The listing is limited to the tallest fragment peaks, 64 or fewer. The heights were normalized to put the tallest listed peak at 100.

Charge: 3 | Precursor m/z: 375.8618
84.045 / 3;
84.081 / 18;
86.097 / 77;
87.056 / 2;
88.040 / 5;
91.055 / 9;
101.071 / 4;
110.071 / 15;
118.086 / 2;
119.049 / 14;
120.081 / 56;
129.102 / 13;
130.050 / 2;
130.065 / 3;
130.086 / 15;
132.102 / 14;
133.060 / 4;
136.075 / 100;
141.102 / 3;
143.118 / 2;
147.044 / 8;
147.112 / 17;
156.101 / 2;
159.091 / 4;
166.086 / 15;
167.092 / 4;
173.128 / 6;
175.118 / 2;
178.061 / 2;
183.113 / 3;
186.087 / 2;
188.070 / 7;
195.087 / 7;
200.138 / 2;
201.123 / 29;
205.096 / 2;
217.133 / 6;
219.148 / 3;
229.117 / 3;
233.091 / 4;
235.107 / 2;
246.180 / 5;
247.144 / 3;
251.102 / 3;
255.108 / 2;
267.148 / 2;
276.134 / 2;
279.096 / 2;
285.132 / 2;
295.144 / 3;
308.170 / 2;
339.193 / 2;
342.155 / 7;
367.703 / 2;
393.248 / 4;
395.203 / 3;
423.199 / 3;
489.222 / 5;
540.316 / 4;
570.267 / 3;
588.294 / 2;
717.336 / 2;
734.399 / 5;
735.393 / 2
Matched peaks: 84.081 [Imm-K-NH3]; 86.097 [Imm-L/I]; 88.040 [Imm-D]; 110.071 [Imm-H]; 120.081 [Imm-F]; 129.102 [y1-H2O]; 130.086 [y1-NH3]; 136.075 [Imm-Y]; 147.112 [y1]; 167.092 [int(GH-CO)]; 195.087 [int(GH)]; 201.123 [int(DL-CO)]; 219.148 [int(FV-CO)]; 229.117 [int(DL)]; 246.180 [y2]; 247.144 [int(FV)]; 251.102 [a2]; 267.148 [int(FF-CO)]; 279.096 [b2]; 285.132 [int(HF)]; 295.144 [int(FF)]; 308.170 [int(LGH)]; 339.193 [y5++]; 342.155 [int(GHF)]; 367.703 [y6++]; 393.248 [y3]; 423.199 [int(DLGH)]; 489.222 [int(GHFF)]; 540.316 [y4]; 734.399 [y6]
Match: YDLGHFFVK
Estimated confidence: near certain
Alternative assignments: none close
Molecular formula: C56H76N12O13
Backbone bonds with an ion: 7 of 8
Source protein: Flavin reductase (NADPH) (blvrb, A0A8M1N0W6)
Location: 180-188
Precursor neutral mass: 1124.564 Da
Order taken from the database: Y1-D2

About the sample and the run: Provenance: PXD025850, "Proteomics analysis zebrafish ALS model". This one is from Danio rerio. Proteomics of 6 day old zebrafish larvae comparing a stable C9orf72 knockdown line (C9-miR, synthetic miRNA) with wild-type siblings. The study asks how reduced C9orf72 function alters the larval proteome in an ALS/FTD model. Sample conditions: material: whole larvae; time: 6 days post fertilization. Cleaved with trypsin. Spectra were acquired on Q Exactive.